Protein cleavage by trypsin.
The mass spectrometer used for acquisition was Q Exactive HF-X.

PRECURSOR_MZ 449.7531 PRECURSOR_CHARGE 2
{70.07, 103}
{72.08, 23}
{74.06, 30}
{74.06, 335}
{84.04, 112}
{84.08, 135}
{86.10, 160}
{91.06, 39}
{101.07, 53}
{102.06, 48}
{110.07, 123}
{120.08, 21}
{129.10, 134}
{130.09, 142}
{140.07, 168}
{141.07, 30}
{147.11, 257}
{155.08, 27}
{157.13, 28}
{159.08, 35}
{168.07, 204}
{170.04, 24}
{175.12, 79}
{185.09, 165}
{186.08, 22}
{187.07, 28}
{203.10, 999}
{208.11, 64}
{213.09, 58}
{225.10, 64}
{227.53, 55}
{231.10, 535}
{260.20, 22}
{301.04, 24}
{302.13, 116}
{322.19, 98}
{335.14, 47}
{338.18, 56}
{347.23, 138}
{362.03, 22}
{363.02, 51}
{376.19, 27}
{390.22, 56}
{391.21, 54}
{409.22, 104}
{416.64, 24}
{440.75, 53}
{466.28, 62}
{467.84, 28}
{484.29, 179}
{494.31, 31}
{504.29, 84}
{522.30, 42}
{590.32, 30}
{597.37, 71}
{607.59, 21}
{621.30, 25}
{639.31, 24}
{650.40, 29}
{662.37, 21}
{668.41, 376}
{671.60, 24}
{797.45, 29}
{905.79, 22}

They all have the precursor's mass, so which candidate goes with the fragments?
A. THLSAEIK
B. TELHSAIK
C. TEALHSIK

Final answer: C, TEALHSIK.

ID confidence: 0.99
Annotated peaks: 74.06: a_1, 84.04: imm(E-H2O), 84.08: imm(K-NH3), 86.10: imm(L/I), 102.06: imm(E), 110.07: imm(H), 129.10: y_1-H2O, 130.09: y_1-NH3, 147.11: y_1, 203.10: a_2, 213.09: b_2-H2O, 225.10: int HS, 231.10: b_2, 260.20: y_2, 302.13: b_3, 322.19: int ALH, 338.18: int LHS, 347.23: y_3, 390.22: y_7-H2O²⁺, 409.22: int ALHS, 440.75: parent-H2O²⁺, 466.28: y_4-H2O, 484.29: y_4, 597.37: y_5, 621.30: b_6-H2O, 639.31: b_6, 650.40: y_6-H2O, 668.41: y_6, 797.45: y_7